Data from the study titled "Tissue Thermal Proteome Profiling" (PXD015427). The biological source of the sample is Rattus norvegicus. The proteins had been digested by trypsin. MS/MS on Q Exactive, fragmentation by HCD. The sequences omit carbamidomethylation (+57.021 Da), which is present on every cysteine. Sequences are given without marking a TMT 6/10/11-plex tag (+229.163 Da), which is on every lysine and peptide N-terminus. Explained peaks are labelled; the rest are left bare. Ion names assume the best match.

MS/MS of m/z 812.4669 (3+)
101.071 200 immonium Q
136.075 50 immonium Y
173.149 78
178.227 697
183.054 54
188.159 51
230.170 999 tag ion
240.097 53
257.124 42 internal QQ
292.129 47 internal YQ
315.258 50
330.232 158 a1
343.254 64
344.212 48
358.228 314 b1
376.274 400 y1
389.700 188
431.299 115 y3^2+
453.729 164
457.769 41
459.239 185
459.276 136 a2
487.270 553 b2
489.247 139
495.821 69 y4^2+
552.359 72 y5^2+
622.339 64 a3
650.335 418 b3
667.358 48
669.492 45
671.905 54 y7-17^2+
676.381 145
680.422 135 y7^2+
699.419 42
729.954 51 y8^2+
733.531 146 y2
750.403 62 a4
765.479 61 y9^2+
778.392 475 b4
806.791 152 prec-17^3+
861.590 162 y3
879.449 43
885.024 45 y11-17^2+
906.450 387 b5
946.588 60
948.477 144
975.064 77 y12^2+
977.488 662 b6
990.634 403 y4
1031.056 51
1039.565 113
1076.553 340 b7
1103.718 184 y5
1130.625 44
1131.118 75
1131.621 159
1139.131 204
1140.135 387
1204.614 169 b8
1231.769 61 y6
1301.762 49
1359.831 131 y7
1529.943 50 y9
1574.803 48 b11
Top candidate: QEYQQAVQQLEQKK (very strong, 99%)
Monoisotopic mass: 2434.3789 Da
Precursor mass error: +0.0 ppm
Explained intensity: 69%
Protein: Nucleobindin-2 (Nucb2, Q9JI85)
Measured neutral mass: 2434.379 Da
Order not fixed by the main ion series: none